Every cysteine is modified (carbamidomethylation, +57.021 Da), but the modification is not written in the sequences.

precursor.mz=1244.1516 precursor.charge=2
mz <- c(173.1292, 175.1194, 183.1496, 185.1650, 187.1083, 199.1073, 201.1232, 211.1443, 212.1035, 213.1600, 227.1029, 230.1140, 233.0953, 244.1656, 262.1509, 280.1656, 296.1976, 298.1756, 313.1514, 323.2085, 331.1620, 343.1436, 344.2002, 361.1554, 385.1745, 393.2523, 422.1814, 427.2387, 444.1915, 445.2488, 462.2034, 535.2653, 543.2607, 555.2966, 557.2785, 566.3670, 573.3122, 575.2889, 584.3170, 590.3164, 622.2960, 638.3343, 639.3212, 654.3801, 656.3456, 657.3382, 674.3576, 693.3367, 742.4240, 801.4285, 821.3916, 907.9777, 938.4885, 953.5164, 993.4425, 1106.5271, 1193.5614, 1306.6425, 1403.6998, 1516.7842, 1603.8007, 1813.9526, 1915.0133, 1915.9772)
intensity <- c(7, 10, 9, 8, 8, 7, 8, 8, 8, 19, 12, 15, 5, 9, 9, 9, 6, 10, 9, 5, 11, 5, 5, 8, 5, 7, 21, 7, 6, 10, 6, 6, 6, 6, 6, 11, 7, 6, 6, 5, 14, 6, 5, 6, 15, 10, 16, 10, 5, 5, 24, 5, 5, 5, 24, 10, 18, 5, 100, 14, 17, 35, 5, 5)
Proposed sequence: ILMTQTPLSLPVSLGDQASISCR
Reliability: good, 90%
Mods: only the fixed ones
Calculated monoisotopic mass: 2486.2873 Da
Precursor mass error: +0.5 ppm
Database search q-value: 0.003
Termini: one end was not made by the enzyme
Assigned peaks:
175.1194: y1
422.1814: y3
535.2653: y4
622.2960: y5
693.3367: y6
821.3916: y7
993.4425: y9
1106.5271: y10
1193.5614: y11

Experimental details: The protease here was trypsin. Acquisition details: instrument Q Exactive HF, fragmentation HCD.